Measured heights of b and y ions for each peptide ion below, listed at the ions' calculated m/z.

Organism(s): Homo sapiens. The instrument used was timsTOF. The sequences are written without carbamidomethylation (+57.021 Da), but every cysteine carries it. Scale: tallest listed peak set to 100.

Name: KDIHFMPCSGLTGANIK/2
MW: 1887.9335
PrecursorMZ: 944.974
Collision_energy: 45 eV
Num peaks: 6
502.298 99 y5
641.341 63 b5
772.381 82 b6
869.434 100 b7
1117.567 62 y11
1248.608 69 y12

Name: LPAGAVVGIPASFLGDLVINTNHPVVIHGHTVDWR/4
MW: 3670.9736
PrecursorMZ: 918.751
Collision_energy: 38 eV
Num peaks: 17
282.181 77 b3
361.198 68 y2
410.240 20 b5
509.308 45 b6
608.377 38 b7
659.854 48 y11^2+
665.398 28 b8
778.482 31 b9
884.456 18 y15^2+
941.477 48 y16^2+
998.019 100 y17^2+
1033.604 21 b12
1047.553 38 y18^2+
1104.095 54 y19^2+
1180.672 26 b13
1190.120 69 y21^2+
1415.754 6 y12

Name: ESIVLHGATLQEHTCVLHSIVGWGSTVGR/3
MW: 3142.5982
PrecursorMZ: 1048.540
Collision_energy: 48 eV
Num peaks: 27
330.166 86 b3
454.745 36 b9^2+
542.318 30 b5
679.377 40 b6
736.399 64 b7
762.389 36 y7
807.436 74 b8
814.422 30 y15^2+
819.411 95 y8
864.946 41 y16^2+
918.479 65 y9
933.476 76 y17^2+
997.997 37 y18^2+
1013.512 69 b18^2+
1021.568 23 b10
1031.563 39 y10
1057.028 39 b19^2+
1062.026 60 y19^2+
1113.570 100 b20^2+
1118.568 33 y20^2+
1118.595 23 y11
1163.105 36 b21^2+
1169.092 62 y21^2+
1204.611 59 y22^2+
1233.121 50 y23^2+
1255.654 24 y12
1301.651 56 y24^2+

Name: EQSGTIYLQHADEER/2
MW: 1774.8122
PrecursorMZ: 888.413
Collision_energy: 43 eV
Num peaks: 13
433.204 60 y3
503.210 47 b5
616.294 100 b6
619.268 62 y5
756.327 52 y6
779.357 54 b7
884.386 75 y7
892.441 95 b8
997.470 46 y8
1160.533 56 y9
1273.617 77 y10
1374.665 45 y11
1518.718 9 y13

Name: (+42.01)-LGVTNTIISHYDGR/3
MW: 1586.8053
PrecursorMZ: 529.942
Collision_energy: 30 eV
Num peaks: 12
232.140 37 y2
324.148 29 y5^2+
347.167 4 y3
367.664 29 y6^2+
424.206 42 y7^2+
510.231 62 y4
588.294 21 y10^2+
647.290 50 y5
734.322 100 y6
847.406 59 y7
960.490 55 y8
1061.537 11 y9

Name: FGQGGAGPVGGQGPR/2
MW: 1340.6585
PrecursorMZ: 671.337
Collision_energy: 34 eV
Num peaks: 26
205.097 6 b2
272.172 10 y2
329.193 18 y3
333.156 38 b3
390.177 22 b4
447.199 16 b5
457.252 16 y4
514.273 19 y5
518.236 22 b6
571.295 83 y6
575.257 7 b7
670.363 21 y7
672.310 7 b8
767.416 79 y8
771.378 13 b9
824.437 100 y9
828.400 13 b10
885.421 7 b11
895.474 24 y10
952.496 28 y11
1009.517 74 y12
1013.480 3 b12
1070.501 5 b13
1137.576 13 y13
1167.554 5 b14
1194.597 8 y14

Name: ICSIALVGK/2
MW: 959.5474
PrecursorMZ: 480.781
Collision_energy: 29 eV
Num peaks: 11
204.134 49 y2
303.203 17 y3
361.154 38 b3
416.287 100 y4
474.238 24 b4
487.324 68 y5
545.275 25 b5
600.408 13 y6
658.359 62 b6
687.440 70 y7
847.471 92 y8

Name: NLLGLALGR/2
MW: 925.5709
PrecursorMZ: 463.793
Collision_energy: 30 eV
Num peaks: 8
228.134 4 b2
341.218 10 b3
345.224 25 y3
416.262 37 y4
529.346 30 y5
586.367 100 y6
699.451 47 y7
812.535 10 y8

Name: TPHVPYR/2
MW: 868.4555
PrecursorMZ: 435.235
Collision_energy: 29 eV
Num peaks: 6
336.167 26 b3
435.235 100 y3
532.288 34 b5
534.303 36 y4
671.362 51 y5
768.415 25 y6

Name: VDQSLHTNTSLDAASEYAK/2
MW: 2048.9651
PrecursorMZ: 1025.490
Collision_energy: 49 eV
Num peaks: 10
343.161 32 b3
668.325 100 y6
680.336 71 b6
739.362 22 y7
781.384 10 b7
854.389 23 y8
1054.505 39 y10
1083.506 18 b10
1269.596 52 y12
1370.643 60 y13

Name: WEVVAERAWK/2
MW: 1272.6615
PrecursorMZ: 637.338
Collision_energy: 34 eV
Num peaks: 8
316.129 50 b2
585.303 59 b5
689.373 58 y5
714.346 35 b6
760.410 46 y6
859.478 100 y7
958.547 8 y8
1087.589 34 y9

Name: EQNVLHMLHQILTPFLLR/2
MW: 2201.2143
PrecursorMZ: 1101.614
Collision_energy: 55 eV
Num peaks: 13
401.287 32 y3
471.220 79 b4
645.408 95 y5
721.363 65 b6
746.456 100 y6
852.403 95 b7
859.540 17 y7
965.487 86 b8
1100.683 61 y9
1102.546 15 b9
1237.742 80 y10
1481.866 58 y12
1557.821 33 b13

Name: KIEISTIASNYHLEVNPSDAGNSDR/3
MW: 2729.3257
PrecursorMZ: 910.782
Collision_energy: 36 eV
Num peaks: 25
371.229 100 b3
472.277 89 b9^2+
484.313 23 b4
571.345 18 b5
619.279 66 y6
679.359 96 b12^2+
735.901 62 b13^2+
755.848 46 y14^2+
800.422 77 b14^2+
849.957 93 b15^2+
856.514 48 b8
906.978 50 b16^2+
918.391 35 y9
937.917 23 y17^2+
955.505 65 b17^2+
973.435 43 y18^2+
1032.434 13 y10
1080.501 36 y20^2+
1124.017 59 y21^2+
1177.585 47 b22^2+
1180.559 76 y22^2+
1220.652 27 b11
1245.081 46 y23^2+
1260.545 60 y12
1373.629 33 y13